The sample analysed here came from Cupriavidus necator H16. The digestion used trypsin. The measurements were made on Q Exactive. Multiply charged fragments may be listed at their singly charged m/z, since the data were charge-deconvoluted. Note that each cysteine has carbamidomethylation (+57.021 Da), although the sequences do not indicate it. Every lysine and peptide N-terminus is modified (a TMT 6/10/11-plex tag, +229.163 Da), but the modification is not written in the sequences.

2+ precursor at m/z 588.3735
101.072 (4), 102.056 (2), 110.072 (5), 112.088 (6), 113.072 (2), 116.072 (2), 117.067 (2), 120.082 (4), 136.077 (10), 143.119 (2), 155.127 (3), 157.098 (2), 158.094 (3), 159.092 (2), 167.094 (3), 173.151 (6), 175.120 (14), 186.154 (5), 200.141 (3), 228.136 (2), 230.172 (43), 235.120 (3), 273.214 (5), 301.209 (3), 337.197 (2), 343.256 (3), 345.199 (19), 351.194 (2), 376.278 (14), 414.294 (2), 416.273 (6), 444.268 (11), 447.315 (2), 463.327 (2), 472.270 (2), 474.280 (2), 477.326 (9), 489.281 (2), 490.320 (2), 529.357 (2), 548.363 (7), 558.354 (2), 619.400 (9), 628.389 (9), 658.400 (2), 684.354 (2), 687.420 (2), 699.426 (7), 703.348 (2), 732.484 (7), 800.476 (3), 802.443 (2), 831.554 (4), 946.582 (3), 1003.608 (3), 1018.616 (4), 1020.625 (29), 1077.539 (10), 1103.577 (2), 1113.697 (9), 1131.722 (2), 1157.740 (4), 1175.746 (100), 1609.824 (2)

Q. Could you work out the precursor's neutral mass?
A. It is 1174.732 Da, since (m/z − 1.00728) × 2 gives that value.

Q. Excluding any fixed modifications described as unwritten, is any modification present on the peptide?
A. Modifications to report: none.

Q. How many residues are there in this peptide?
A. The peptide has 7 residues.

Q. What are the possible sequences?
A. DVLAATK
Estimated probability: 99%

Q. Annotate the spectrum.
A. 230.172 cleaved tag, 345.199 b1, 376.278 y1, 444.268 b2, 477.326 y2, 529.357 a3, 548.363 y3, 619.400 y4, 628.389 b4, 699.426 b5, 732.484 y5, 800.476 b6, 831.554 y6, 1175.746 p

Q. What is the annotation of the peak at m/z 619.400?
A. The peak at m/z 619.400 is assigned to y4, which represents the last 4 residues (AATK), charge 1+.

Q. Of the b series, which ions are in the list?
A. b1, b2, b4, b5 and b6.